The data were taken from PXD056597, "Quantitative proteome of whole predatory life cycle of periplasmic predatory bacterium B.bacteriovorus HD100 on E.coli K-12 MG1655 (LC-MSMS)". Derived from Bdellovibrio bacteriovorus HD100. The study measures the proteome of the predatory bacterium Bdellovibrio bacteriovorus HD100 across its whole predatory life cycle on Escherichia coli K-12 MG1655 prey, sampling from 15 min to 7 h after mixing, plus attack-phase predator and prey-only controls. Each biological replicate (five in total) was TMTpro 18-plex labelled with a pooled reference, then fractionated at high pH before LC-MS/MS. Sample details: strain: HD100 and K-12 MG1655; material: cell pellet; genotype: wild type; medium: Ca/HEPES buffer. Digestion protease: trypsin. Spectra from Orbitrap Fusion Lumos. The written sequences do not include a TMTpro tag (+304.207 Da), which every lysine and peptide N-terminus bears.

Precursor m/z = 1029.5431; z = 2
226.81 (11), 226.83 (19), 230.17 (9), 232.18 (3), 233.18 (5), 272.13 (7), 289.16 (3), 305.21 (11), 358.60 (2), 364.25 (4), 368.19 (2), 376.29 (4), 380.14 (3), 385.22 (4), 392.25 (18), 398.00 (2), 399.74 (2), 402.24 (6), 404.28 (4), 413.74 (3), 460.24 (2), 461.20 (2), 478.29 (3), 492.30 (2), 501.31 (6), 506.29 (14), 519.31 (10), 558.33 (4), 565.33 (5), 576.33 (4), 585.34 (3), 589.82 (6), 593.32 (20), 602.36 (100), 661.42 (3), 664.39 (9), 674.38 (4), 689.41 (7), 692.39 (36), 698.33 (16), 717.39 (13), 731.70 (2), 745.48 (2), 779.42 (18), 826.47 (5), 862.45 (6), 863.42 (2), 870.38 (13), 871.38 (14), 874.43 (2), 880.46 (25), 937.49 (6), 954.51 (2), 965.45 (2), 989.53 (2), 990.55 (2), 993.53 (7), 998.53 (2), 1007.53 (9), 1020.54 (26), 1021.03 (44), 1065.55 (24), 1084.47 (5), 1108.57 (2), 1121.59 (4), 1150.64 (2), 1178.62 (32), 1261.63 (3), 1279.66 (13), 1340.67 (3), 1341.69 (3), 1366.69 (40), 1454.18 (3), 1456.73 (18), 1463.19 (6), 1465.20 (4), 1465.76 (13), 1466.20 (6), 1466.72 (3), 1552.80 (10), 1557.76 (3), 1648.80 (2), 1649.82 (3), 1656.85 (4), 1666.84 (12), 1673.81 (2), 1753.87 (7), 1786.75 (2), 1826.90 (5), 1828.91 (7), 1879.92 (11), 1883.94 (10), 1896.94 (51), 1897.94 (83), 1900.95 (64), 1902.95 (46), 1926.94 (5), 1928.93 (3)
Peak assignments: 289.16 = y2, 402.24 = y3, 501.31 = y4, 602.36 = y5, 717.39 = y6, 993.53 = y8, 1121.59 = y9, 589.82 = y10^2, 1279.66 = y11, 1366.69 = y12, 1465.76 = y13, 1552.80 = y14, 1666.84 = y15, 392.25 = b1, 506.29 = b2, 593.32 = b3, 692.39 = b4, 779.42 = b5, 880.46 = b6, 937.49 = b7, 1065.55 = b8, 1178.62 = b9, 1341.69 = b10, 1456.73 = b11, 1557.76 = b12, 1656.85 = b13, 1883.94 = b15, 272.13 = y2-NH3, 385.22 = y3-NH3, 585.34 = y5-NH3, 863.42 = y7-NH3, 1261.63 = y11-H2O, 1649.82 = y15-NH3, 674.38 = b4-H2O, 862.45 = b6-H2O, 364.25 = a1, 478.29 = a2, 565.33 = a3, 664.39 = a4, 1150.64 = a9, 1020.54 = precursor-H2O^2, 1021.03 = precursor-NH3^2, 380.14 = int(YDT), 305.21 = intact tag
Possible sequences:
#1 SNSVSTGQIYDTVLNR (99%)
Chemical formula: C81[13C]7H145N23[15N]2O31
Theoretical neutral mass: 2057.0714 Da
Intensity explained: 55%
From protein: CTP synthase (pyrG, Q6MPP0)
Location: 87-102
Protein's organism: Bdellovibrio bacteriovorus
Measured neutral mass: 2057.072 Da
Residues the ladder does not order: none
Further peaks fit a co-eluting peptide: VDGLHYFSDNKDVDGDQTYMR, charge 3, m/z 1028.51; its peaks: 519.31 = b2, 576.33 = b3, 689.41 = b4, 698.33 = y5, 826.47 = b5, 870.38 = y7, 989.53 = b6, 1084.47 = y9